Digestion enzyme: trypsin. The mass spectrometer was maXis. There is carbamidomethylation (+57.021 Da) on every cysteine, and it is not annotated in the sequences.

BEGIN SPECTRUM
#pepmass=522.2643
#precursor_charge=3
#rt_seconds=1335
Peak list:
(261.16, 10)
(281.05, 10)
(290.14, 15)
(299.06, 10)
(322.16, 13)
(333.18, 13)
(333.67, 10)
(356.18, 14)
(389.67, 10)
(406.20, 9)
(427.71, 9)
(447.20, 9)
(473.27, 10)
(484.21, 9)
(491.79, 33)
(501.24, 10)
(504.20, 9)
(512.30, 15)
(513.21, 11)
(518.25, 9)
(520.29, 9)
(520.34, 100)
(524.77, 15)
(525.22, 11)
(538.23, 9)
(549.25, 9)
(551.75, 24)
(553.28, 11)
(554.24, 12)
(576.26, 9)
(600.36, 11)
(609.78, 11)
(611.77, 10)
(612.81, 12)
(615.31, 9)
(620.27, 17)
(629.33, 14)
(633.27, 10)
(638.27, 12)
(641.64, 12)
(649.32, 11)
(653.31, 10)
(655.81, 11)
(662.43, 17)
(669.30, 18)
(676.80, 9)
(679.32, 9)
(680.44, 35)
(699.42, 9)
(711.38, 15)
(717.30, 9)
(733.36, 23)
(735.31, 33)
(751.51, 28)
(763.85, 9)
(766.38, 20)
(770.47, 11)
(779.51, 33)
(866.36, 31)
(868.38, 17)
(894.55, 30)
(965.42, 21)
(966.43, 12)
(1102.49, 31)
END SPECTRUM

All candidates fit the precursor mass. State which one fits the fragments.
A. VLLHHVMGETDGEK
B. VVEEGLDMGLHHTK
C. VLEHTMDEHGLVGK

VLLHHVMGETDGEK, candidate A. The counts of b and y ions that match are 11 for A, 1 for B and 2 for C.

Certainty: 99%
Fragment matches: 333.18 is y(3), 549.25 is y(5), 735.31 is y(7), 866.36 is y(8), 965.42 is y(9), 1102.49 is y(10), 551.75 is y(10)^2+, 620.27 is y(11)^2+, 733.36 is y(13)^2+, 600.36 is b(5), 699.42 is b(6), 717.30 is y(7)-18, 611.77 is y(11)-17^2+